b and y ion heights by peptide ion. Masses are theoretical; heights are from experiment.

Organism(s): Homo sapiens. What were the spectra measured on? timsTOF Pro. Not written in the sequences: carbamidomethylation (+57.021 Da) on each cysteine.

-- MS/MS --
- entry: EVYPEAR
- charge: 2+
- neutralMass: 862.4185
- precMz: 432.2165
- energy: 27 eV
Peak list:
246.156=48 (y2),
375.199=39 (y3),
472.251=100 (y4),
618.277=69 (b5),
635.315=40 (y5),
734.383=50 (y6)

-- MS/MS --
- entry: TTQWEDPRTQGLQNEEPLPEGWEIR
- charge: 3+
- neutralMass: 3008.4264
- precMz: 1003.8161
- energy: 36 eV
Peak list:
203.103=35 (b2),
331.161=41 (b3),
417.246=100 (y3),
443.725=56 (y7 2+),
517.241=48 (b4),
548.793=57 (y9 2+),
603.325=38 (y4),
660.346=18 (y5),
707.341=59 (b12 2+),
761.310=34 (b6),
771.371=49 (b13 2+),
789.389=23 (y6),
828.392=41 (b14 2+),
886.442=74 (y7),
892.914=50 (b15 2+),
957.435=72 (b16 2+),
998.492=37 (y17 2+),
999.526=57 (y8),
1096.579=59 (y9),
1115.512=54 (b9),
1125.069=24 (y19 2+),
1182.583=42 (y20 2+),
1225.621=53 (y10),
1247.104=13 (y21 2+)

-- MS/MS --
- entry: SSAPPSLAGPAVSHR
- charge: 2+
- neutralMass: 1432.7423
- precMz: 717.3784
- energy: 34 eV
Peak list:
343.161=96 (b4),
399.210=40 (y3),
498.278=65 (y4),
640.330=71 (b7),
666.368=32 (y6),
711.367=57 (b8),
723.390=50 (y7),
768.389=32 (b9),
794.427=100 (y8),
994.543=42 (y10),
1091.596=16 (y11)

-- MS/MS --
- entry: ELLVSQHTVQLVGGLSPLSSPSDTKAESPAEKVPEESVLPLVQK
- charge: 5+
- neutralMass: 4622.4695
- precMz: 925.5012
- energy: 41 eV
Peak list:
243.134=41 (b2),
275.171=32 (y2),
356.218=34 (b3),
374.240=84 (y3),
454.745=77 (b8 2+),
455.286=64 (b4),
487.324=45 (y4),
504.280=48 (b9 2+),
568.309=73 (b10 2+),
584.377=61 (y5),
619.853=100 (y11 2+),
624.851=48 (b11 2+),
669.387=24 (y12 2+),
670.377=43 (b6),
674.385=65 (b12 2+),
697.461=59 (y6),
702.896=83 (b13 2+),
731.407=83 (b14 2+),
796.529=36 (y7),
807.436=48 (b7),
882.001=47 (y16 2+),
883.561=34 (y8),
908.484=58 (b8),
925.517=55 (y17 2+),
936.533=66 (b18 2+),
980.049=55 (b19 2+),
1007.552=22 (b9),
1135.611=8 (b10),
1140.128=46 (y21 2+),
1141.646=15 (y10),
1238.699=20 (y11),
1289.684=43 (y24 2+),
1333.200=48 (y25 2+),
1376.716=39 (y26 2+),
1515.293=26 (b30 2+)